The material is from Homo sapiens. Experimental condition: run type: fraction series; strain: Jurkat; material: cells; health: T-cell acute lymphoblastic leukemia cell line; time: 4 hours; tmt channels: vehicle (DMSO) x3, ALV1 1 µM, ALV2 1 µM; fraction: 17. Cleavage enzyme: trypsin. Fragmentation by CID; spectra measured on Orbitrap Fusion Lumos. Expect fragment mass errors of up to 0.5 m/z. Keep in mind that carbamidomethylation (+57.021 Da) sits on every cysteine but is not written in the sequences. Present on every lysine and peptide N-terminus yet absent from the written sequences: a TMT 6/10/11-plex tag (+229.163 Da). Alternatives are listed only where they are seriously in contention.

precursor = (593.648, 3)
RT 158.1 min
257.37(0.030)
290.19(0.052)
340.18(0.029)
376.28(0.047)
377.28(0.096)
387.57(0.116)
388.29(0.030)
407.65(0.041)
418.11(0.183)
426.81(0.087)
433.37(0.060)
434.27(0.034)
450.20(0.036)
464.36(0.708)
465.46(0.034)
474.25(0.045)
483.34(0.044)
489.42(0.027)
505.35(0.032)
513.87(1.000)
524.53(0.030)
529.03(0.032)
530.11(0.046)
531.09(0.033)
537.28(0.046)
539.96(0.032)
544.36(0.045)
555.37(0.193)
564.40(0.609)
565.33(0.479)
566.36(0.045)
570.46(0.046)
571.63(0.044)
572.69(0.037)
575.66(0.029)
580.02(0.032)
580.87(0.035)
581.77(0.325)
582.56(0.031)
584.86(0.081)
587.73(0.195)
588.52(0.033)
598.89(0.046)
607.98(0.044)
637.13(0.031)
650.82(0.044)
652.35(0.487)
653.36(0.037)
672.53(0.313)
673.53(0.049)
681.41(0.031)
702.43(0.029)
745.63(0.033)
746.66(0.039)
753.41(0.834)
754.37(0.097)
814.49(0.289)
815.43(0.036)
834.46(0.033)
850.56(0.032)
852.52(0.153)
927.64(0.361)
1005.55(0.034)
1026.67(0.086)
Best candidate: WTAPELVTSFQDR
Posterior probability: 99%
PTMs: only the fixed ones; Formula: C78[13C]4H124N19[15N]O24; Share of listed intensity explained: 74%; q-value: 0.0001; Protein match: Serine/threonine-protein kinase LMTK2 (LMTK2, Q8IWU2); Position in protein: 308-320; Observed mass: 1777.922 Da
Peak identities: 513.87 b7^2; 753.41 y6; 464.36 b6^2; 564.40 b8^2; 652.35 y5; 565.33 y4; 927.64 b6; 672.53 b10-18^2; 814.49 b5; 555.37 b8-18^2; 852.52 y7; 754.37 y6 isotope; 377.28 y6^2; 426.81 y7^2; 1026.67 b7; 290.19 y2; 566.36 y4 isotope; 607.98 b9^2; 483.34 y8^2; 653.36 y5 isotope; 815.43 b5 isotope; 681.41 b10^2; 388.29 a1; 489.42 a2